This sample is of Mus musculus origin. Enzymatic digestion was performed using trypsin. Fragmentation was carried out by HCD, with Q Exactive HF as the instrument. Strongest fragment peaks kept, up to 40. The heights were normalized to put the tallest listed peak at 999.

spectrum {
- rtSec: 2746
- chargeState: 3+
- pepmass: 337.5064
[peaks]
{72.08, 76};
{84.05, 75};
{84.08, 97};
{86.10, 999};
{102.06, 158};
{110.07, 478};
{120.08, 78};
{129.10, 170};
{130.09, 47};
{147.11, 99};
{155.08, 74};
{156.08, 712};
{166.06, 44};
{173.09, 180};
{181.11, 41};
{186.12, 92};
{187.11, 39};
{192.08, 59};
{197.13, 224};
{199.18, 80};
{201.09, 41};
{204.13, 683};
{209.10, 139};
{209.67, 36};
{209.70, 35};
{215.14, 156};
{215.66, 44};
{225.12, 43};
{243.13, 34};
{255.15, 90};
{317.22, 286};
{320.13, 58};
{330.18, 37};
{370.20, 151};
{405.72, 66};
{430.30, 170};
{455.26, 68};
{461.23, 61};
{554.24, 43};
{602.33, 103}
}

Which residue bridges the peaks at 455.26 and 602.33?
gap=147.07; residue=phenylalanine (F); residue mass=147.07

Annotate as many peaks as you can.
156.08 is y1, 255.15 is y2, 455.26 is y4, 602.33 is y5, 370.20 is y6(2+), 405.72 is y7(2+), 201.09 is b2, 461.23 is y8-H2O(2+), 173.09 is a2, 181.11 is internal-AH-CO, 209.10 is internal-AH, 72.08 is V immonium, 84.05 is E-H2O immonium, 86.10 is L/I immonium, 102.06 is E immonium, 110.07 is H immonium, 120.08 is F immonium

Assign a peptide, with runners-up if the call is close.
#1 AEAHFSLVH	high, 99%

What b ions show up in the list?
b2.

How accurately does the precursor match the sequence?
A theoretical m/z of 337.5067 puts the error at -0.7 ppm.

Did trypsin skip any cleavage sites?
None were missed.

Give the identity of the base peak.
The ion L/I immonium accounts for m/z 86.10: the immonium ion of leucine or isoleucine.